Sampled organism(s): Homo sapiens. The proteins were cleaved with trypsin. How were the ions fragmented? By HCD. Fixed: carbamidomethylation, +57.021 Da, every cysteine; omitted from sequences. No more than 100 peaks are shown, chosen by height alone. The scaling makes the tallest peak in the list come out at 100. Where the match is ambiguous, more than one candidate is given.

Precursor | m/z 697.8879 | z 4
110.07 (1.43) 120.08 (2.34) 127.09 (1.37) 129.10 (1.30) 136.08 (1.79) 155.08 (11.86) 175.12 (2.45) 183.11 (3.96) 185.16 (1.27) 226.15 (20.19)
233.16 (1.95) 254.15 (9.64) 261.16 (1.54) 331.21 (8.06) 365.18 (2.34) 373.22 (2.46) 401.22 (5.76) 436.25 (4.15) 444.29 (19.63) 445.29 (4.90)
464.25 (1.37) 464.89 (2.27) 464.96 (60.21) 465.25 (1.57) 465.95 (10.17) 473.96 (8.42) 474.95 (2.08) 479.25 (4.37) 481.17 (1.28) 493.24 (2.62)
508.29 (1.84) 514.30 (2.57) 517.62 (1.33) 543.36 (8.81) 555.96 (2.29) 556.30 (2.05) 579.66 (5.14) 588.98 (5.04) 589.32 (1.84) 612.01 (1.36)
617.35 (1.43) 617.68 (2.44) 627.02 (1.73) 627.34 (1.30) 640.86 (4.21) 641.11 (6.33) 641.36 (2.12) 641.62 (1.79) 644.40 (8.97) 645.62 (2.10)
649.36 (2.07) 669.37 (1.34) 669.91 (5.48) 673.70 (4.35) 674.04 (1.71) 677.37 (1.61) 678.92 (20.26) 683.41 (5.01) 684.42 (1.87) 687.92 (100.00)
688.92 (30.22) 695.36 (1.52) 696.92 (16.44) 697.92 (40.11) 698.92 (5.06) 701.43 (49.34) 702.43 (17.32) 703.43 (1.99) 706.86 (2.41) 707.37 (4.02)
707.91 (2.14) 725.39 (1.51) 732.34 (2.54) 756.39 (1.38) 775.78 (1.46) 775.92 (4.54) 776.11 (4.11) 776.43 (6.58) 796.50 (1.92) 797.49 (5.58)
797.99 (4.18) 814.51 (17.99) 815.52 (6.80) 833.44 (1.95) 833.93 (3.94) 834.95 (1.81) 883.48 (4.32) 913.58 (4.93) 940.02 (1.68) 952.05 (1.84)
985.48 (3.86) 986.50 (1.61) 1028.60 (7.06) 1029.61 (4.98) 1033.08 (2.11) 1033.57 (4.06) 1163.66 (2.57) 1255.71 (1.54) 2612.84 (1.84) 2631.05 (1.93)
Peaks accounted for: y1 +R at 175.12 | y3 +GV at 331.21 | y4 +I at 444.29 | y5 +V at 543.36 | y6 +T at 644.40 | y7 +G at 701.43 | y8 +L at 814.51 | y9 +V at 913.58 | y10 +D at 1028.60 | y15^2 at 797.49 | y19^2 at 1033.08 | y21^3 +FL at 775.78 | b4 at 365.18 | b5 +V at 464.25 | y8-H2O at 796.50 | b7-NH3 at 707.37 | a2 at 183.11 | a5 at 436.25 | int VPG at 254.15 | int PGVF at 401.22 | int PGVFL at 514.30 | int PGVFLY at 677.37 | Imm-H at 110.07 | Imm-F at 120.08 | Imm-Y at 136.08 | y4 iso1 at 445.29 | y7 iso1 at 702.43 | y15^2 iso1 at 797.99 | y8 iso1 at 815.52 | y10 iso1 at 1029.61
Putative IDs: {"[-17.0265]-QVPGVFLYNGHPIKQVDVLGTVIGVR": "99%"}
Mods: cyclisation to pyroglutamate on the N-terminus | Formula: C130H206N34O34 | Cleavages seen: 13 of 25 | Protein match: CST complex subunit STN1 (STN1, Q9H668) | Species: Homo sapiens | Residues the ladder does not order: Q1-G4, F6-L7, Y8-H11, P12-V16, G24-V25